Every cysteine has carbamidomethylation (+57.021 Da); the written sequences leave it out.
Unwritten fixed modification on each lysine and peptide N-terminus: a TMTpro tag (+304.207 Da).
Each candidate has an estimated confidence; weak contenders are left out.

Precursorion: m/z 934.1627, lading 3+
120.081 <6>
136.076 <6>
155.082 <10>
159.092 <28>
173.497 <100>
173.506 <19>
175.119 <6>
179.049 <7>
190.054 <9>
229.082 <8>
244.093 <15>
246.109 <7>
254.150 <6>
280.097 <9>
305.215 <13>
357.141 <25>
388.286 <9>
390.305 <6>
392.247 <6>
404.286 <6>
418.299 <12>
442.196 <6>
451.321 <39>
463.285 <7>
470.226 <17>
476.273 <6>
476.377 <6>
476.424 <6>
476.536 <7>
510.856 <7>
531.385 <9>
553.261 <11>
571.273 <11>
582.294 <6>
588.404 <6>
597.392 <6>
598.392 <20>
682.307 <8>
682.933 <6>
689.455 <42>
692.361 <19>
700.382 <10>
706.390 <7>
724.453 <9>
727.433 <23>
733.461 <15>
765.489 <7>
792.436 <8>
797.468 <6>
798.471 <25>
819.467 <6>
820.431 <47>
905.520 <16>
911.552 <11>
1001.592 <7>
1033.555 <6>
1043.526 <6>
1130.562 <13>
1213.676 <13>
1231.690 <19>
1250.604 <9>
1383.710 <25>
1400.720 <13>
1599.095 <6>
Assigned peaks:
immonium F: 120.081
immonium W: 159.092
PGV internal: 254.150
whole tag: 305.215
a_1: 390.305
b_1: 418.299
PSQE internal: 442.196
y_1: 451.321
b_2: 531.385
b_3: 588.404
y_2: 598.392
b_4: 689.455
y_10^2: 692.361
y_3: 727.433
b_7: 1001.592
y_6: 1043.526
y_7: 1130.562
b_9-H2O: 1213.676
b_9: 1231.690
y_10: 1383.710
Match: LLGTPSQETWPGVSSNDEFK, probability 0.99
Modified residues: only the fixed ones | Intensity explained: 37% | Bonds covered: 12 of 19 | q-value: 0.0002 | Measured neutral mass: 2799.466 Da

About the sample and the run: The sample comes from Mus musculus. The study tests whether the microbial metabolite imidazole propionate (ImP) drives atherosclerosis through the imidazoline-1 receptor in myeloid cells. Mouse bone marrow-derived macrophages and embryonic fibroblasts were treated in vitro with or without ImP (10 µM), with or without the receptor antagonist AGN192403, for 3 h, then analysed by proteomics and phosphoproteomics. The protein sample was treated with trypsin for digestion. Spectra were acquired by HCD fragmentation; the instrument was Orbitrap Fusion.